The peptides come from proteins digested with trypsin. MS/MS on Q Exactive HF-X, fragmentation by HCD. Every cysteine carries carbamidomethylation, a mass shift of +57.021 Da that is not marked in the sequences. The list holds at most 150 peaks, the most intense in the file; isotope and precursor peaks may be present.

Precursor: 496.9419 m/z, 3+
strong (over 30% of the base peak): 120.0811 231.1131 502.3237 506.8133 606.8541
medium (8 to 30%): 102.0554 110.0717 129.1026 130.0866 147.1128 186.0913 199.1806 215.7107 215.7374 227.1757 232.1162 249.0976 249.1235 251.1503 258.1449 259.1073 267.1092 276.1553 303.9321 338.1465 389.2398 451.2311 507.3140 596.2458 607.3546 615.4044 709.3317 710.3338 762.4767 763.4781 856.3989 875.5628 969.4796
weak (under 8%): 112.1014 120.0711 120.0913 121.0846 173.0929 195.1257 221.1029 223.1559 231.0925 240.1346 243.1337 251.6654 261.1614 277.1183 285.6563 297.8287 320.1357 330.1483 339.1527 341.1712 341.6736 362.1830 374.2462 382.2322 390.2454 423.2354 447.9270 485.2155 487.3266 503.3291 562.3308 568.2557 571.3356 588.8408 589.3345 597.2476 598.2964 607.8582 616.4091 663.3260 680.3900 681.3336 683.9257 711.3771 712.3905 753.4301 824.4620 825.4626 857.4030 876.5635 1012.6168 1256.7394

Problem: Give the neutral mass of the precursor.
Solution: 1487.804 Da, i.e. (m/z − 1.00728) × 3.

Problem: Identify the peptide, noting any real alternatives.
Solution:
- EFAEHIFLLIEK, 0.99

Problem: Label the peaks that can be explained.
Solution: 102.0554 (a1+), 110.0717 (immonium H), 120.0811 (immonium F), 121.0846 (immonium F isotope), 129.1026 (y1-H2O+), 130.0866 (y1-NH3+), 147.1128 (y1+), 195.1257 (y3++), 199.1806 (int. LL-CO), 223.1559 (int. HI-CO), 227.1757 (int. LL), 243.1337 (int. IE), 249.0976 (int. EH-H2O), 249.1235 (a2+), 251.1503 (int. HI), 251.6654 (y4++), 258.1449 (y2-H2O+), 259.1073 (b2-H2O+), 261.1614 (int. IF), 267.1092 (int. EH), 276.1553 (y2+), 277.1183 (b2+), 320.1357 (int. AEH-H2O), 330.1483 (b3-H2O+), 338.1465 (int. AEH), 339.1527 (int. AEH isotope), 374.2462 (int. IFL), 389.2398 (y3+), 390.2454 (y3+ isotope), 451.2311 (int. AEHI), 485.2155 (int. FAEH), 487.3266 (int. IFLL), 502.3237 (y4+), 503.3291 (y4+ isotope), 506.8133 (y8++), 507.3140 (y8++ isotope), 562.3308 (y9-H2O++), 571.3356 (y9++), 596.2458 (b5-H2O+), 597.2476 (b5-H2O+ isotope), 606.8541 (y10++), 607.3546 (y10++ isotope), 607.8582 (y10++ 2nd isotope), 615.4044 (y5+), 616.4091 (y5+ isotope), 680.3900 (y11++), 709.3317 (b6-H2O+), 710.3338 (b6-H2O+ isotope), 762.4767 (y6+), 763.4781 (y6+ isotope), 856.3989 (b7-H2O+), 857.4030 (b7-H2O+ isotope), 875.5628 (y7+), 876.5635 (y7+ isotope), 969.4796 (b8-H2O+), 1012.6168 (y8+)

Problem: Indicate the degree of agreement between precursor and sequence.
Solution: The error is +1.0 ppm relative to the theoretical m/z of 496.9414.

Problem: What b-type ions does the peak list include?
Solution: b2.

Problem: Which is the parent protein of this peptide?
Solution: N-acylneuraminate cytidylyltransferase (Cmas, Q99KK2), residues 414 to 425.

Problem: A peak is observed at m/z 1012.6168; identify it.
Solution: The annotation at m/z 1012.6168 is y8+, which stands for the last 8 residues (HIFLLIEK), charge 1+.